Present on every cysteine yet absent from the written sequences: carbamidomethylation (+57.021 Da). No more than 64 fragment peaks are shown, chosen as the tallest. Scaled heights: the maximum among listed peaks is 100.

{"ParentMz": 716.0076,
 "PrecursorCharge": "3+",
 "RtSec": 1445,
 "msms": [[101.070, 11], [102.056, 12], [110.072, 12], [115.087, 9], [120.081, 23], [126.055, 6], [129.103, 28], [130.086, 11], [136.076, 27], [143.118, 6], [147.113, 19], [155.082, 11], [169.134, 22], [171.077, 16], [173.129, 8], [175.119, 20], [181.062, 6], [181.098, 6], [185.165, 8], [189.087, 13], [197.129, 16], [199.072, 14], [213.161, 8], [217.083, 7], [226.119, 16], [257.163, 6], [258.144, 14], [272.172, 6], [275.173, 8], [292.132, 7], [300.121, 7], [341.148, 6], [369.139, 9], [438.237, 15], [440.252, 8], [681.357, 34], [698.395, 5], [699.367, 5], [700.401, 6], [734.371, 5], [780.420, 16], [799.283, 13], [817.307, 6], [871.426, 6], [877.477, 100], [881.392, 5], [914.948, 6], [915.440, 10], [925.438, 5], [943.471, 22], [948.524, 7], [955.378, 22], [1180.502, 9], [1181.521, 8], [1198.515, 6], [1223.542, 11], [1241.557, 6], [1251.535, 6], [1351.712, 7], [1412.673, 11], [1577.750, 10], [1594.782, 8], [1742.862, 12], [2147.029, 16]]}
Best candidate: ESTSFQDVGPQAPVGSVYQK plus a sodium ion in place of a proton (+21.982 Da), site not determined
How sure: fairly high, 90%
Species: Mus musculus
Interpreted peaks: y8 = 877.48, y6 = 681.36, y1-H2O = 129.10, immonium Y = 136.08, immonium F = 120.08, internal PV-CO = 169.13, b9-H2O = 955.38, y1 = 147.11, internal PV = 197.13, y7 = 780.42, internal PQ = 226.12, y3 = 438.24, b2-H2O = 199.07, y2-NH3 = 258.14, a2 = 189.09, b7-H2O = 799.28, a1 = 102.06, y1-NH3 = 130.09, immonium Q = 101.07, internal GP = 155.08, y15-NH3 = 1577.75, b11-H2O = 1180.50, y15 = 1594.78, internal PVGSV = 440.25, y2 = 275.17, internal YQ = 292.13, b3-H2O = 300.12, b2 = 217.08, y9 = 948.52, y17(2+) = 914.95, b12-H2O = 1251.54, b11 = 1198.52, y2-H2O = 257.16, b7 = 817.31, y16(2+) = 871.43

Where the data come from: The analysed material came from Mus musculus. CS56 immunoprecipitates from synaptosomes and light membranes run on SDS gel, bands excised, reduced, alkylated, in-gel trypsin digested, ZipTip C18 cleanup; nanoAcquity BEH C18 nano-LC, Q Exactive HF, positive DDA top 20, HCD. The protease used was trypsin. MS instrument: Q Exactive HF.